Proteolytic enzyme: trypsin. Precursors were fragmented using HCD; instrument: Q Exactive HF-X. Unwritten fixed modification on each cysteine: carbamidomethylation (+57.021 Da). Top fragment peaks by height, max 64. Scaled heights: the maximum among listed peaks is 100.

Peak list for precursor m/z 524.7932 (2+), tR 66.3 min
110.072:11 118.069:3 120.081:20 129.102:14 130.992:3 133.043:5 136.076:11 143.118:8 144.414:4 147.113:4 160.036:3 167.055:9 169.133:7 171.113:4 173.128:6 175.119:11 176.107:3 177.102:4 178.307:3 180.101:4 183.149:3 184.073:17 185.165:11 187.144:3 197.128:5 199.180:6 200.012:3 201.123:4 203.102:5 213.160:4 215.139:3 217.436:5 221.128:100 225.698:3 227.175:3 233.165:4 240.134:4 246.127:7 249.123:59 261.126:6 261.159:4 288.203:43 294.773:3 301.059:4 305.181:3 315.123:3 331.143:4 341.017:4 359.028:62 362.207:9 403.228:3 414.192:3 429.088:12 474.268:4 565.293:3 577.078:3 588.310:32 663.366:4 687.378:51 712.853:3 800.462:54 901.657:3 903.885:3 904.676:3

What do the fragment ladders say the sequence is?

The precursor m/z of 524.7932 at charge 2+ translates to a neutral mass of 1047.572 Da.

The y ladder begins at 19.018 (water plus a proton) and is read from the C-terminus:
y1 175.119: +156.101 = R
y2 288.203: +113.084 = L/I
y3 403.228: +115.025 = D
y4 474.268: +71.040 = A
y5 588.310: +114.042 = N
y6 687.378: +99.068 = V
y7 800.462: +113.084 = L/I
Step from the last y ion to MH+: 248.12 = possibly F + T (order not shown)

For the b series, read from the N-terminus and start from a proton (1.007):
b2 249.123: +248.116 = possibly F + T (order not shown)
b3 362.207: +113.084 = L/I

Combined: [248.116 Da]LVNADLR. These steps give only the mass of each gap. I and L are not distinguished.

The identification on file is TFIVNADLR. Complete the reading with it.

248.116 = TF (calculated 248.116)
Peptide mass: 1047.571 Da (calculated).

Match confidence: 99%
Ions assigned: immonium F (120.081) | y_1 (175.119) | IV-CO internal (185.165) | IV internal (213.160) | a_2 (221.128) | FI-CO internal (233.165) | b_2 (249.123) | FI internal (261.159) | y_2 (288.203) | b_3 (362.207) | y_3 (403.228) | y_4 (474.268) | y_5 (588.310) | y_6 (687.378) | y_7 (800.462)